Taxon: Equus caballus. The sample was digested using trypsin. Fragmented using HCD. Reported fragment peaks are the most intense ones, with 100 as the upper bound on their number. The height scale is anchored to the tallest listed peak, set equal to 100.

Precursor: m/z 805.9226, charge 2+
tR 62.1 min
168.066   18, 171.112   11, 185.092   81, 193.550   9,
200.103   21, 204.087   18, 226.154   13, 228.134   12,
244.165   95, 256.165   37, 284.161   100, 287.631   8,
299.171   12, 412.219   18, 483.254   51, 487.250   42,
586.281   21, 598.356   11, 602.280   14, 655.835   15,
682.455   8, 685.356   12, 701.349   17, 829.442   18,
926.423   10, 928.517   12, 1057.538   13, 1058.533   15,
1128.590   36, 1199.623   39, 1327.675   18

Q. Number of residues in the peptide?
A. Length: 16 residues.

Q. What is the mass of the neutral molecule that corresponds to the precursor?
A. 1609.831 Da = 2 × (m/z − 1.00728).

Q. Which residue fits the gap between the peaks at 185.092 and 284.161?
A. The gap comes to 99.069. The residue that fits is valine (V), residue mass 99.068.

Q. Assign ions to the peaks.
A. 244.165 [y2]; 487.250 [y5]; 602.280 [y6]; 701.349 [y7]; 829.442 [y8]; 928.517 [y9]; 1057.538 [y10]; 1128.590 [y11]; 1199.623 [y12]; 1327.675 [y13]; 185.092 [b2]; 284.161 [b3]; 412.219 [b4]; 483.254 [b5]; 226.154 [y2-H2O]; 655.835 [y13-NH3 2+]; 256.165 [a3]; 171.112 [internal AV]; 200.103 [internal QA]; 228.134 [internal VQ]; 299.171 [internal AVQ]; 1058.533 [y10 isotope]

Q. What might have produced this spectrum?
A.
1) (ac)-AAVQAAEVKVDGGEPK (prob. 99%)

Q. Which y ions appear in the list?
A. y2, y5, y6, y7, y8, y9, y10, y11, y12 and y13.